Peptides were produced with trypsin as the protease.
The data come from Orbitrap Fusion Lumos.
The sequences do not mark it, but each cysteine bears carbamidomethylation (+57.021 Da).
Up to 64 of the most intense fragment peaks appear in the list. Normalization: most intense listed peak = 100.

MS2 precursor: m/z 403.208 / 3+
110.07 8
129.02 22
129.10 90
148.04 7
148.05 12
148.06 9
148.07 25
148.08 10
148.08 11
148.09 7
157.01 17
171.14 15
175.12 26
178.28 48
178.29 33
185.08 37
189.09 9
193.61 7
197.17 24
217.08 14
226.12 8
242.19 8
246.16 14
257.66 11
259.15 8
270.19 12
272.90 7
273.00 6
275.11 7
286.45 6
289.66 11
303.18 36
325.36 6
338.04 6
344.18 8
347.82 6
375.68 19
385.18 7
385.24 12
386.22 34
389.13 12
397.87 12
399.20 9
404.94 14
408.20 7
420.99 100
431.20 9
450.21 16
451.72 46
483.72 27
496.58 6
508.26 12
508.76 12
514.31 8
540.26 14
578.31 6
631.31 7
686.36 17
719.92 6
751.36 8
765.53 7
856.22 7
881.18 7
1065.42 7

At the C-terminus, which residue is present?
Arginine, symbol R.

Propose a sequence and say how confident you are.
KISEGDKM[Oxidation]AGR (confidence 0.99)

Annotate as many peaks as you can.
  175.12 y1
  303.18 y3
  450.21 y4
  578.31 y5
  289.66 y5^2+
  375.68 y7^2+
  483.72 y9^2+
  540.26 y10^2+
  242.19 b2
  386.22 y4-64
  514.31 y5-64
  257.66 y5-64^2+
  686.36 y7-64
  431.20 y8-18^2+
  451.72 y9-64^2+
  508.26 y10-64^2+
  508.76 y10-64^2+ 13C

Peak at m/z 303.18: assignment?
m/z: 303.18 | Ion: y3 | Description: the last 3 residues (AGR), charge 1+

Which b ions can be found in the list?
b2.